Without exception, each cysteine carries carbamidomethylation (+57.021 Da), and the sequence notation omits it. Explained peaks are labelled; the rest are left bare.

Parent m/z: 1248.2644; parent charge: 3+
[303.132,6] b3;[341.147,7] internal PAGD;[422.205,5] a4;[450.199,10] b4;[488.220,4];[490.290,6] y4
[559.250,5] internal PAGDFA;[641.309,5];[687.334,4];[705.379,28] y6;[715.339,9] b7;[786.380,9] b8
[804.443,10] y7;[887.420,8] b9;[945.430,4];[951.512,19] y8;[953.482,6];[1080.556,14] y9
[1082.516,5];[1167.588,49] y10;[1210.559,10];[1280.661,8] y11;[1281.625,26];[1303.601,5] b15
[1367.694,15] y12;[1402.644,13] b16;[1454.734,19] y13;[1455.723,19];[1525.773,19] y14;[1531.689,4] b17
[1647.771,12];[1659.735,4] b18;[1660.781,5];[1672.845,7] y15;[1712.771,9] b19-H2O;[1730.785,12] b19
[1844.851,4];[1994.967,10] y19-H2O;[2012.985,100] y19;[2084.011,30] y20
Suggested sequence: STNFPPAATSGGSGAVEQAPAGDFASSLSEFVSQELTK
How sure: 99%
Modified residues: none
Chemical formula: C162H248N42O60
Precursor mass error: +1.8 ppm
Intensity explained: 81%
Backbone bonds with an ion: 21 of 37
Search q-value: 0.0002
Protein: LD07532p (wal, Q7KLW5)
Position in protein: 179-216
Residues whose order the peaks leave open: S1-N3, P5-A7, S10-A15, P20-D23, S33-Q34, E35-K38

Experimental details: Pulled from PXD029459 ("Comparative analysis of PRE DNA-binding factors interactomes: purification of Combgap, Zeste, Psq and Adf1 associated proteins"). The sample derives from Drosophila melanogaster. Sample conditions: strain: S2 cells; material: nuclear extract; extract: immunoprecipitation eluate. Digestion enzyme: trypsin. The data come from Orbitrap Fusion Lumos.